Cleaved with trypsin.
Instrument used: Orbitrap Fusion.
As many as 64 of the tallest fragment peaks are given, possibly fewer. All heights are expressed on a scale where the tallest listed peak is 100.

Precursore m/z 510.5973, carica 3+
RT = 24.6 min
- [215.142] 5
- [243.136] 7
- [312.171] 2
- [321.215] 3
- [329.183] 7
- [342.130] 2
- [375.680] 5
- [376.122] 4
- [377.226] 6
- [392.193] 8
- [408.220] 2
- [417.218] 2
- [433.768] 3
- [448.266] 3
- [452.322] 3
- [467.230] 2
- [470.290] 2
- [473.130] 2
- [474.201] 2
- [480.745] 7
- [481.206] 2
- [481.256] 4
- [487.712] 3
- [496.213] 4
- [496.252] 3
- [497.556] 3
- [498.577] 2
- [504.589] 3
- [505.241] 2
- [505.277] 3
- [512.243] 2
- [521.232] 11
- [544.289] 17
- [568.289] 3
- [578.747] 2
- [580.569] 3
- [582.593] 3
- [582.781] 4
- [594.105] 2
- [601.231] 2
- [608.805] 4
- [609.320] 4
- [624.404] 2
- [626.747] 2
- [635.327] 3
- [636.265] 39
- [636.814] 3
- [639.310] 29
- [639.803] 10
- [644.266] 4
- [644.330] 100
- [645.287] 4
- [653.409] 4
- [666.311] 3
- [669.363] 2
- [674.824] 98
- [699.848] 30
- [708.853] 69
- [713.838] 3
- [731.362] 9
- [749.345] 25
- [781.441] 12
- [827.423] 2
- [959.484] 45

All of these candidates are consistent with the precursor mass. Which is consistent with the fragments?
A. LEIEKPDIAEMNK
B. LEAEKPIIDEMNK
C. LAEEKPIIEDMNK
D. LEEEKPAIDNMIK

Answer: B
b and y ion matches: 7 for A, 13 for B, 9 for C and 4 for D.

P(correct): 0.99
Fragment annotation:
  392.193 y3
  521.232 y4
  636.265 y5
  749.345 y6
  959.484 y8
  544.289 y9²⁺
  608.805 y10²⁺
  644.330 y11²⁺
  708.853 y12²⁺
  243.136 b2
  781.441 b7
  505.277 b9²⁺
  635.327 b11²⁺
  699.848 y12-H2O²⁺
  215.142 a2
  504.589 precursor-H2O³⁺
  452.322 int(KPII)